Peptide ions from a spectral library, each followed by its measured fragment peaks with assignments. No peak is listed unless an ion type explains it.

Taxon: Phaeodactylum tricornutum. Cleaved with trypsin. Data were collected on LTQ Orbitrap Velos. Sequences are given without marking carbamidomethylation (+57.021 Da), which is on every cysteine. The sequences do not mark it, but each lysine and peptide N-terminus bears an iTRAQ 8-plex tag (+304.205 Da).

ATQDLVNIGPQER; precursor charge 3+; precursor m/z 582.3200
175.118 : 1342 (y1)
265.140 : 1224 (y4++)
376.243 : 1692 (b1)
529.272 : 2283 (y4)
576.647 : 4926 (precursor-NH3+++)
586.294 : 10000 (y5)
699.385 : 1932 (y6)
720.380 : 6214 (b4)
813.419 : 6036 (y7)
833.467 : 5619 (b5)
912.492 : 2648 (y8)
932.533 : 1987 (b6)
1046.583 : 2666 (b7)
Match confidence: firm, 99%

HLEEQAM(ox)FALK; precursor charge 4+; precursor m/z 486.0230
110.071 : 187 (imm(H))
274.187 : 194 (y2-NH3++)
282.703 : 540 (y2++)
295.108 : 132 (internal M(ox)F)
305.209 : 460 (whole tag)
342.698 : 137 (b3++)
407.222 : 400 (b4++)
442.271 : 330 (b1)
451.315 : 5562 (y1)
462.245 : 146 (b5-H2O++)
470.023 : 158 (precursor-CH4SO++++)
470.273 : 202 (precursor-CH4SO++++ iso1)
471.252 : 3481 (b5++)
497.764 : 206 (b6-H2O++)
498.262 : 210 (b6-NH3++)
506.770 : 10000 (b6++)
564.399 : 5229 (y2)
571.275 : 128 (b7-H2O++)
571.776 : 275 (b7-NH3++)
580.288 : 9116 (b7++)
635.434 : 862 (y3)
653.822 : 1004 (b8++)
684.391 : 219 (b3)
689.337 : 282 (b9++)
782.506 : 553 (y4)
813.436 : 230 (b4)
941.498 : 248 (b5)
1012.533 : 303 (b6)
1159.578 : 217 (b7)
Match confidence: firm, 99%

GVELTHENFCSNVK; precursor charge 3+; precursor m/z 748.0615
110.071 : 9146 (imm(H))
305.210 : 3257 (whole tag)
362.231 : 2023 (b1)
451.315 : 9164 (y1)
461.300 : 2522 (b2)
462.266 : 1578 (b6-H2O++)
471.270 : 4499 (b6++)
535.791 : 8946 (b7++)
550.382 : 2772 (y2)
590.344 : 5442 (b3)
592.812 : 10000 (b8++)
664.426 : 2289 (y3)
666.347 : 3978 (b9++)
703.424 : 3513 (b4)
719.855 : 1655 (y9++)
742.055 : 1731 (precursor-H2O+++)
742.387 : 6325 (precursor-NH3+++)
746.361 : 2420 (b10++)
751.458 : 5259 (y4)
776.474 : 1142 (a5)
786.465 : 3218 (b5-H2O)
804.474 : 7945 (b5)
838.395 : 1421 (b12-NH3++)
846.899 : 2189 (b12++)
896.436 : 1272 (b13++)
911.486 : 5303 (y5)
941.535 : 1366 (b6)
1058.560 : 2687 (y6)
1172.600 : 3754 (y7)
1301.644 : 2716 (y8)
Match confidence: firm, 99%

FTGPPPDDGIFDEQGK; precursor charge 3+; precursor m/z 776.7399
263.102 : 1182 (internal FD)
305.209 : 1634 (whole tag)
318.701 : 934 (y3++)
383.223 : 643 (y4++)
392.146 : 1330 (internal FDE)
451.314 : 4271 (y1)
452.279 : 2579 (b1)
505.263 : 794 (y6-H2O++)
508.336 : 10000 (y2)
514.270 : 4110 (y6++)
520.204 : 1213 (internal FDEQ)
553.327 : 1678 (b2)
610.346 : 3258 (b3)
619.368 : 1355 (y3-NH3)
636.395 : 4744 (y3)
707.399 : 969 (b4)
765.440 : 2839 (y4)
771.064 : 1194 (precursor-NH3+++)
859.923 : 631 (y13++)
880.464 : 5666 (y5)
1009.525 : 630 (y6-H2O)
1010.515 : 803 (y6-NH3)
1016.537 : 1135 (b7)
1027.533 : 6850 (y6)
1131.562 : 1333 (b8)
1188.580 : 8422 (b9)
1301.664 : 7904 (b10)
1448.722 : 1071 (b11)
Match confidence: firm, 99%

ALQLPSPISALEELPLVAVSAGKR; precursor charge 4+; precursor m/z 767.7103
183.149 : 1100 (internal LP-CO)
211.144 : 746 (internal LP)
280.165 : 987 (internal LPS-H2O)
298.176 : 599 (internal LPS)
372.177 : 793 (internal LEE)
376.247 : 783 (b1)
395.228 : 545 (internal LPSP)
434.612 : 773 (y10+++)
489.333 : 847 (b2)
546.345 : 413 (y8++)
617.390 : 3232 (b3)
651.413 : 10000 (y10++)
707.956 : 2542 (y11++)
718.761 : 1018 (y18+++)
730.473 : 5892 (b4)
763.452 : 422 (precursor-NH3++++)
772.478 : 3009 (y12++)
822.503 : 754 (y5)
836.997 : 5371 (y13++)
893.539 : 3563 (y14++)
896.546 : 1025 (b6-H2O)
914.559 : 3894 (b6)
921.574 : 443 (y6)
929.056 : 1281 (y15++)
972.578 : 2739 (y16++)
992.614 : 712 (y7)
1029.113 : 647 (y17++)
1077.648 : 968 (y18++)
1124.697 : 1154 (b8)
1169.692 : 519 (y20++)
1282.765 : 933 (b10)
1301.817 : 1239 (y10)
Match confidence: firm, 99%

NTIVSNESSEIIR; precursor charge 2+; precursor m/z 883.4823
158.091 : 843 (y1-NH3)
175.119 : 10000 (y1)
271.177 : 1949 (y2-NH3)
288.203 : 2724 (y2)
331.124 : 951 (internal SNE)
391.256 : 906 (a1)
401.287 : 2344 (y3)
419.252 : 6858 (b1)
492.304 : 1628 (a2)
502.290 : 2356 (b2-H2O)
520.300 : 3989 (b2)
605.389 : 1280 (a3)
615.374 : 888 (b3-H2O)
617.362 : 956 (y5)
633.384 : 3142 (b3)
704.393 : 3589 (y6)
732.453 : 1975 (b4)
819.488 : 888 (b5)
833.432 : 1150 (y7)
874.965 : 1012 (precursor-NH3++)
947.479 : 1337 (y8)
1034.509 : 4285 (y9)
1133.581 : 5354 (y10)
1246.664 : 3038 (y11)
1347.709 : 3297 (y12)
Match confidence: firm, 99%